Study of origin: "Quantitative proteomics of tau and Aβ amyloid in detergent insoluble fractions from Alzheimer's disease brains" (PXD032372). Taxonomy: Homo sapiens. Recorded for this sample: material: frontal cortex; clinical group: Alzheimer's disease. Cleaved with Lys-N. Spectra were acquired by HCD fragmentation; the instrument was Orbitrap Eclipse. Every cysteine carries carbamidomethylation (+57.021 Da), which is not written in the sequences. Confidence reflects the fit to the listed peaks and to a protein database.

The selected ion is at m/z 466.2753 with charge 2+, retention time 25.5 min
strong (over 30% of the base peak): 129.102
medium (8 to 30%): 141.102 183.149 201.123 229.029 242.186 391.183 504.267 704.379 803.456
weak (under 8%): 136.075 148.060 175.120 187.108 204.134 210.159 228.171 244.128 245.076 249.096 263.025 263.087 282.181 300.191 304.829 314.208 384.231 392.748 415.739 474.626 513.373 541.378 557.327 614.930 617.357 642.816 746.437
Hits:
#1 KVSLIKDE [99%]
Calculated mass: 930.5386 Da; Bonds covered: 7 of 7; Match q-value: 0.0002; Protein: Syntaxin-binding protein 3 (STXBP3, O00186); Residues: 585-592; Organism: Homo sapiens; Measured neutral mass: 930.536 Da; Order not shown by the fragments: none
Fragment ions:
mz,ion
148.060,y1+ +E
263.087,y2+ +D
391.183,y3+ +K
504.267,y4+ +I
617.357,y5+ +L
704.379,y6+ +S
803.456,y7+ +V
228.171,b2+ +KV
541.378,b5+ +SLI
392.748,b7++ +KD
245.076,y2-H2O+
244.128,y4-NH3++
210.159,b2-H2O+
384.231,b7-NH3++
513.373,a5+
282.181,int VSL-H2O
300.191,int VSL
314.208,int SLI